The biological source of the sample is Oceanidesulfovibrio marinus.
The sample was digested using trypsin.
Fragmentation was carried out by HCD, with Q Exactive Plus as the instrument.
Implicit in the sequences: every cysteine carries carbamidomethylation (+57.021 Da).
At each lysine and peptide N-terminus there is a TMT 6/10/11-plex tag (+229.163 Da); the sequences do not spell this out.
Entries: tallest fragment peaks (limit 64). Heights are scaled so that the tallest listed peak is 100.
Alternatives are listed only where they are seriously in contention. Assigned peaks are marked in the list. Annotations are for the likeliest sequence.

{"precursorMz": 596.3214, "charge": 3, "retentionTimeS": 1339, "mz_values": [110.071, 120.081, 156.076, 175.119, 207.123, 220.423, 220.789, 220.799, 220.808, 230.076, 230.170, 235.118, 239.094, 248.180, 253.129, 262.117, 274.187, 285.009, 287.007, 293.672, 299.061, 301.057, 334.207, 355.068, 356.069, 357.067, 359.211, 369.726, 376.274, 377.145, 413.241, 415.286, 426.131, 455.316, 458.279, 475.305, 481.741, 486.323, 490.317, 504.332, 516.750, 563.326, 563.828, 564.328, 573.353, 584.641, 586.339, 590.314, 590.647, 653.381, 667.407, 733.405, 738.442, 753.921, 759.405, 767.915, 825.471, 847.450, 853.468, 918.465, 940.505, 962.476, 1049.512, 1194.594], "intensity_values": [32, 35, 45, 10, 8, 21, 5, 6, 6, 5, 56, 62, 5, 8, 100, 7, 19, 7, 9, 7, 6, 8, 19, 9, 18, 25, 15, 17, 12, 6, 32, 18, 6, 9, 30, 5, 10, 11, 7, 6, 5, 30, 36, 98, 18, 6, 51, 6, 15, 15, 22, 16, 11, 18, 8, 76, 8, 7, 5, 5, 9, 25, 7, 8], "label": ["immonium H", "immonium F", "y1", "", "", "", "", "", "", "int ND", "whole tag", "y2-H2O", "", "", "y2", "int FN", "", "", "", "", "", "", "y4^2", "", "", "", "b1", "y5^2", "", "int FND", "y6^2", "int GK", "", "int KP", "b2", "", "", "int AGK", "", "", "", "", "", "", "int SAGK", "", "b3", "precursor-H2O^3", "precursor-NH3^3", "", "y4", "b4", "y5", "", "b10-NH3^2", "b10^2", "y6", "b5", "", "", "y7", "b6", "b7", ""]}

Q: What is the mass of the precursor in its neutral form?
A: Take the m/z, subtract 1.00728, multiply what remains by 3, and you get 1785.942 Da.

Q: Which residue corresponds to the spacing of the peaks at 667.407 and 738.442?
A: The gap is 71.035, which matches alanine (A), residue mass 71.037.

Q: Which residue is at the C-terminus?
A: Histidine, symbol H.

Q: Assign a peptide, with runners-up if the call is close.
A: EVQFNDSAGKPH
Certainty: firm

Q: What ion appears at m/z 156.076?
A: m/z 156.076, ion y1, the last residue (H), charge 1+.

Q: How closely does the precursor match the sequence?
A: m/z calculated: 596.3211. Resulting error: +0.5 ppm.